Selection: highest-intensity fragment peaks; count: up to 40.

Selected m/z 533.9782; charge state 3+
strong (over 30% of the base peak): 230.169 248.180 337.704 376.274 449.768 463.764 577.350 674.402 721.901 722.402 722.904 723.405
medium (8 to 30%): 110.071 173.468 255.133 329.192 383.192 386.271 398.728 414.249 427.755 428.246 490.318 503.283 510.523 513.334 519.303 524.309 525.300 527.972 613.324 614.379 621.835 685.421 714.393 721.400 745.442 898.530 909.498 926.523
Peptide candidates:
1. [TMT6plex]-RPPSSTAPSNK[TMT6plex]	99%
Formula: C63[13C]8H120N18[15N]2O21
Precursor mass error: -1.1 ppm
Explained intensity: 45%
Observed mass: 1598.913 Da
Fragment annotation: [(674.40, "y4"), (337.70, "y4(2+)"), (577.35, "y3"), (463.76, "b7(2+)"), (230.17, "tag ion"), (376.27, "y1"), (926.52, "b7"), (898.53, "a7"), (490.32, "y2"), (428.25, "b6(2+)"), (527.97, "prec-H2O(3+)"), (329.19, "y4-NH3(2+)"), (386.27, "b1"), (745.44, "y5"), (503.28, "b8-H2O(2+)"), (909.50, "b7-NH3")]

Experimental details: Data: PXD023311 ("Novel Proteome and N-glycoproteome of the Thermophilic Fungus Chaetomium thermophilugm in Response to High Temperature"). The sample analysed here came from Thermochaetoides thermophila. Conditions of this sample: strain: CGMCC 3.17990; material: mycelium; medium: CCM medium; time: 3 days growth; temperature: 30, 50 and 55 °C mixed in one TMT set; fraction: 4. The digestion used trypsin. Mass spectrometer Q Exactive Plus, fragmentation HCD.